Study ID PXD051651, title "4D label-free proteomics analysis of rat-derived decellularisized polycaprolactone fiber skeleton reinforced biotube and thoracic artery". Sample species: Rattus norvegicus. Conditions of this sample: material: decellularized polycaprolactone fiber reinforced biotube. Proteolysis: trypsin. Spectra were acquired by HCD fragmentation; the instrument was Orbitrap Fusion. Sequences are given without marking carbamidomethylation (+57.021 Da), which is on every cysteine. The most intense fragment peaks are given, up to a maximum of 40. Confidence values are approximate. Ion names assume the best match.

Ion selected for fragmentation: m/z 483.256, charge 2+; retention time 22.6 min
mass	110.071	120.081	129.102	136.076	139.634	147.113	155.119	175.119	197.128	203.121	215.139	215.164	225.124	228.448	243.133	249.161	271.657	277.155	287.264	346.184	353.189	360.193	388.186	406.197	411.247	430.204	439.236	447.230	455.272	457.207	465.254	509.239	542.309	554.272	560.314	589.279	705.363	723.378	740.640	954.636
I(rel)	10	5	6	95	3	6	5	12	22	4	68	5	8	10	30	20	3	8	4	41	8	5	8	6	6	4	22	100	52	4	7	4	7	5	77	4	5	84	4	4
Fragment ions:
mz,ion
175.119,y1
346.184,y3
447.230,y4
560.314,y5
723.378,y6
243.133,b2
406.197,b3
430.204,y4-NH3
542.309,y5-H2O
271.657,y5-H2O^2
705.363,y6-H2O
353.189,y6-H2O^2
225.124,b2-H2O
388.186,b3-H2O
215.139,a2
249.161,int LY-CO
277.155,int LY
136.076,Y immonium
Putative peptide: ELYLTGNR (confident)
Formula: C42H68N12O14
Theoretical neutral mass: 964.4978 Da
Matched intensity: 75%
Backbone bonds with an ion: 5 of 7
Neutral mass: 964.497 Da
Order not shown by the fragments: E1-L2, G6-N7